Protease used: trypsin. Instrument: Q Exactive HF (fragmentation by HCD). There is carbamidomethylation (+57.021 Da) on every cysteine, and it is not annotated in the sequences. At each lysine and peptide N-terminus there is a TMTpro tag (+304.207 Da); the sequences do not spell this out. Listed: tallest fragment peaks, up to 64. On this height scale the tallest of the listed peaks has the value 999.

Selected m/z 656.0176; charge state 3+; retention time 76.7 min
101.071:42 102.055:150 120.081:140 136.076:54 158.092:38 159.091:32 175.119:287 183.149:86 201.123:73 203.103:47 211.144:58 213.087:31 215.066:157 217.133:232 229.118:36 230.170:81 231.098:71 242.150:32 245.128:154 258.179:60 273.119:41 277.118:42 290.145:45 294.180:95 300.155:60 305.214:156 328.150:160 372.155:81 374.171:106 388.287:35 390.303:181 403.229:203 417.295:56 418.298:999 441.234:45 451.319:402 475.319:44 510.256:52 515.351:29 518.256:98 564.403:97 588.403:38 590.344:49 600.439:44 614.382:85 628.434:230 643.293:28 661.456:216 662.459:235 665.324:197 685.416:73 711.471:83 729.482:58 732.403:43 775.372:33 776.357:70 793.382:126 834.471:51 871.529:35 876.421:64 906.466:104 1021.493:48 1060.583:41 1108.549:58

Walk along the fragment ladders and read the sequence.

The neutral mass of the precursor (m/z 656.0176, 3+) is 1965.031 Da.

y ladder (C-terminus first), start = water + proton (19.018):
y1 175.119: +156.101 = R
y2 290.145: +115.026 = D
y3 403.229: +113.084 = L/I
y4 518.256: +115.027 = D
y5 665.324: +147.068 = F
y6 793.382: +128.058 = Q
y7 906.466: +113.084 = L/I
y8 1021.493: +115.027 = D
Step from the final y ion to the whole peptide (MH+): 944.55 = a stretch that the mass alone does not identify

For the b series, read from the N-terminus and start from a proton (1.007):
b1 418.298: +417.291 = L/I with the terminal +304.21
b2 515.351: +97.053 = P
b3 628.434: +113.083 = L/I
b4 729.482: +101.048 = T
b ion 1060.583: +331.101 = a stretch that the mass alone does not identify

Between the cleavages of b 729.482 and y 1021.493, by the precursor mass: 216.07 = a mass that would fit D + T, or E + S

So far the sequence reads LPLT<216.07>DLQFDLDR, with masses in place of the unread parts. Each L may be isoleucine.

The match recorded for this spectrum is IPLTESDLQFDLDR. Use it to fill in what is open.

216.07 = ES (calculated 216.075)
Peptide mass: 1965.038 Da (calculated).

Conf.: almost certain, 99%
Identified fragments: y1 +R at 175.119, y2 +D at 290.145, y3 +L at 403.229, y4 +D at 518.256, y5 +F at 665.324, y6 +Q at 793.382, y7 +L at 906.466, y8 +D at 1021.493, b1 +I at 418.298, b2 +P at 515.351, b3 +L at 628.434, b4 +T at 729.482, b7 +ESD at 1060.583, y1-NH3 at 158.092, y2-NH3 at 273.119, y6-H2O at 775.372, y6-NH3 at 776.357, b4-H2O at 711.471, a1 at 390.303, a3 at 600.439, int. PL-CO at 183.149, int. DL-CO at 201.123, int. TE-CO at 203.103, int. PL at 211.144, int. TE-H2O at 213.087, int. DL at 229.118, int. TE at 231.098, int. LQ at 242.150, int. PLTE at 441.234, int. PLTESD at 643.293, Q immonium at 101.071, E immonium at 102.055, F immonium at 120.081, tag ion at 305.214